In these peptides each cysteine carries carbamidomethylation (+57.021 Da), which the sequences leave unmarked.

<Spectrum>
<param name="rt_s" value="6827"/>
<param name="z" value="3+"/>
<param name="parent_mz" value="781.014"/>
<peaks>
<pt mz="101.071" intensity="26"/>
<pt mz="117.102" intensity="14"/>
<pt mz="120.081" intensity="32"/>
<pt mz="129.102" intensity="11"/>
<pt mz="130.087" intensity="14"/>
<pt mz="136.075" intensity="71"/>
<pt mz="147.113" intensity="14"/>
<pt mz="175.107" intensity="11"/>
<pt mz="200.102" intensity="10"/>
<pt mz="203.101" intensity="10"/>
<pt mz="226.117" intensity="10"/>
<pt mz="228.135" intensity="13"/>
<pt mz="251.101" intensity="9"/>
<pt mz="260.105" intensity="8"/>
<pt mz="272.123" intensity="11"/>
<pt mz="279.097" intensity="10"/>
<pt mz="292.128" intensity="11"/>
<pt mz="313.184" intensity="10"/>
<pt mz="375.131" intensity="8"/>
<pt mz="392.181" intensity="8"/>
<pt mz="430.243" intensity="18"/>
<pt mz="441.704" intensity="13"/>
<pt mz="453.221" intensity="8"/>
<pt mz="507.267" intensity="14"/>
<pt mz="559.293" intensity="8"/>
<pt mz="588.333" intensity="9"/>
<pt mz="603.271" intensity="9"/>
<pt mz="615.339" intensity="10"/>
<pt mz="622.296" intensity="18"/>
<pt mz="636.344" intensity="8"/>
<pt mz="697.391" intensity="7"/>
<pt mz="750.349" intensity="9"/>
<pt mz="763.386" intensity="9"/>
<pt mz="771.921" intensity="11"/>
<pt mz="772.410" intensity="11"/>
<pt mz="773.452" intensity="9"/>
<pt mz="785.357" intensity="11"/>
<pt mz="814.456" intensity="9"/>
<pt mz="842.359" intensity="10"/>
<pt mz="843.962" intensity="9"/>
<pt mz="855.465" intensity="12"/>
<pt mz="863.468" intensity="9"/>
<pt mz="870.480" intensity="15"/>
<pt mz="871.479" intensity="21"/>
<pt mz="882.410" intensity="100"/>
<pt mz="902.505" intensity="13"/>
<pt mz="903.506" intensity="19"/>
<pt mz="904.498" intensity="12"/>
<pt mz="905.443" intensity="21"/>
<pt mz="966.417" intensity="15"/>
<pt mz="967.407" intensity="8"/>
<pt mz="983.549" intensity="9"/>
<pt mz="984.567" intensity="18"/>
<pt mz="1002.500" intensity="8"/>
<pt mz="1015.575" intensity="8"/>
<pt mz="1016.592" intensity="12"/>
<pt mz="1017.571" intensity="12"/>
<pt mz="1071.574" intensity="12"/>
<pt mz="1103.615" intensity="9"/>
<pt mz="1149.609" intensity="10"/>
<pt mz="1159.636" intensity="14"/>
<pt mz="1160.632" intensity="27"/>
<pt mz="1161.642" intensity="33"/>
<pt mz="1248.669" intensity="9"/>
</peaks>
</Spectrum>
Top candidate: TTPTEFQFTDYQPYDFANR
Confidence in the match: 0.90
Modified residues: none | Theoretical neutral mass: 2340.0335 Da | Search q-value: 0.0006 | Neutral mass: 2340.020 Da
Ions assigned: 882.410 [y7], 136.075 [Imm-Y], 120.081 [Imm-F], 101.071 [Imm-Q], 622.296 [y5], 507.267 [y4], 441.704 [y7^2+], 175.107 [a2], 785.357 [y6], 203.101 [b2], 750.349 [internal-PTEFQF]

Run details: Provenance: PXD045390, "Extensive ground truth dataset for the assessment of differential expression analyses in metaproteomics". For digestion, trypsin was used. Recorded with HCD fragmentation (instrument: Orbitrap Exploris 480).